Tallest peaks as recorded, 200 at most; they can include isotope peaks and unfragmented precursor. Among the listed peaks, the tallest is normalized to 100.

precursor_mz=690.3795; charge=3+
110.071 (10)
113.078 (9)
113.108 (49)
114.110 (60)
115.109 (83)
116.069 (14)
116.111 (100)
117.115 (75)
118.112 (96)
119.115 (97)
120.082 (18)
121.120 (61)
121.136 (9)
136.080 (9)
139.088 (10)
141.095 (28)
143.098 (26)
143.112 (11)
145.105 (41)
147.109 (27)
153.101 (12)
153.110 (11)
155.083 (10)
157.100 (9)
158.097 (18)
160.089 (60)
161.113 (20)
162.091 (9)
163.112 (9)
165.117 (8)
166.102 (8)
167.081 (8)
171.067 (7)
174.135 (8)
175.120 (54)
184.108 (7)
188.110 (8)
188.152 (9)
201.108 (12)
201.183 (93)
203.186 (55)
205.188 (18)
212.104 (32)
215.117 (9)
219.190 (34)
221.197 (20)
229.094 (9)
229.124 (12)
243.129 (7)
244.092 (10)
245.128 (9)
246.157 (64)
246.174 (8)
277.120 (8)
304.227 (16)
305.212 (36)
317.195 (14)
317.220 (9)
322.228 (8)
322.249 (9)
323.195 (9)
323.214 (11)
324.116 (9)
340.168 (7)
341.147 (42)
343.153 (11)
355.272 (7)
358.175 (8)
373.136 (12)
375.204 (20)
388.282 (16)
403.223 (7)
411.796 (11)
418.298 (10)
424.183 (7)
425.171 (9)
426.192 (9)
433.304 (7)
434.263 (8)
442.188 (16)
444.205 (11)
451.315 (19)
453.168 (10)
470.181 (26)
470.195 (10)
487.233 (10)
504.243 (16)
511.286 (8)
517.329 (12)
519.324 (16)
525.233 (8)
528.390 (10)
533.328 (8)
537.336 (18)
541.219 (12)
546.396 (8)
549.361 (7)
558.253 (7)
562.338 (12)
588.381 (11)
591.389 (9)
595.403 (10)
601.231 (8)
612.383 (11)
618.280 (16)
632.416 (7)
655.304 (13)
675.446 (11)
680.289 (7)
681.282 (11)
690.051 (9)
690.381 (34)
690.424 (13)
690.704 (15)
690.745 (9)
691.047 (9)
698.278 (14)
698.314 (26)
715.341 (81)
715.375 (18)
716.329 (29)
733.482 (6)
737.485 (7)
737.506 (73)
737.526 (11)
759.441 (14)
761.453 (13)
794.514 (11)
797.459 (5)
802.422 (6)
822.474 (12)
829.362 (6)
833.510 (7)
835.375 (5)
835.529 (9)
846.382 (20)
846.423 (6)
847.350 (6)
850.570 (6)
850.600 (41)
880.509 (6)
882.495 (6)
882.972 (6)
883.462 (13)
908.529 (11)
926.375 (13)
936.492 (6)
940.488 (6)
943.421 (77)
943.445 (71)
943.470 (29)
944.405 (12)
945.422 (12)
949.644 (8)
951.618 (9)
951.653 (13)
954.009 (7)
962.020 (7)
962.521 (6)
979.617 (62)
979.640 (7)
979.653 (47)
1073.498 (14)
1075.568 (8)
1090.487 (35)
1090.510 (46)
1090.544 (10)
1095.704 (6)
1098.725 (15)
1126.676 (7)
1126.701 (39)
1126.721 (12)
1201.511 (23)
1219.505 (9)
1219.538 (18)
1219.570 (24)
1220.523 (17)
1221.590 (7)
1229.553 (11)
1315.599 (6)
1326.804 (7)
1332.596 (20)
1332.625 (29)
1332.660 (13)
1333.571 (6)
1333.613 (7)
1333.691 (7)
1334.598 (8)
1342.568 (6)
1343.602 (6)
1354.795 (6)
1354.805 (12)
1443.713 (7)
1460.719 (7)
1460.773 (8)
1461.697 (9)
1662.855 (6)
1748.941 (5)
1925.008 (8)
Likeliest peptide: [iTRAQ8plex]-K[iTRAQ8plex]IEFPMPNEEAR [0.99]
Mods: an iTRAQ 8-plex tag on the N-terminus and an iTRAQ 8-plex tag on K1
Calculated mass: 2068.1237 Da
Precursor mass error: -3.4 ppm
Explained intensity: 42%
Cleavages seen: 11 of 11
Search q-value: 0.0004
Organism: Mus musculus
What each peak is:
175.12 → y1 +R
246.16 → y2 +A
375.20 → y3 +E
504.24 → y4 +E
618.28 → y5 +N
715.34 → y6 +P
358.18 → y6^2+
846.38 → y7 +M
943.42 → y8 +P
1090.49 → y9 +F
1219.54 → y10 +E
1332.63 → y11 +I
737.51 → b1 +[iTRAQ8plex]-K[iTRAQ8plex]
850.60 → b2 +I
979.65 → b3 +E
1126.70 → b4 +F
612.38 → b5^2+ +P
1354.81 → b6 +M
698.31 → y6-NH3
829.36 → y7-NH3
1201.51 → y10-H2O
1315.60 → y11-NH3
951.65 → a3
1326.80 → a6
690.38 → parent^3+
341.15 → int PNE
373.14 → int NEE
698.28 → int PMPNEE
305.21 → whole tag
113.11 → tag reporter
114.11 → tag reporter
115.11 → tag reporter
116.11 → tag reporter
117.12 → tag reporter
118.11 → tag reporter
119.12 → tag reporter
121.12 → tag reporter

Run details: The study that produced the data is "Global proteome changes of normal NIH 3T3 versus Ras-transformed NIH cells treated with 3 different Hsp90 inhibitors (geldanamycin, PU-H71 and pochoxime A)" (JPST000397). This one is from Mus musculus. The sample: material: cultured fibroblast cells; time: 24 h treatment; medium: DMEM with 10% fetal bovine serum; mixed in run: normal NIH-3T3 and Ras-transformed NIH-3T3 cells treated with vehicle (DMSO), geldanamycin, PU-H71 or pochoxime A. Protein digestion was performed with trypsin. MS/MS acquired on TripleTOF 5600.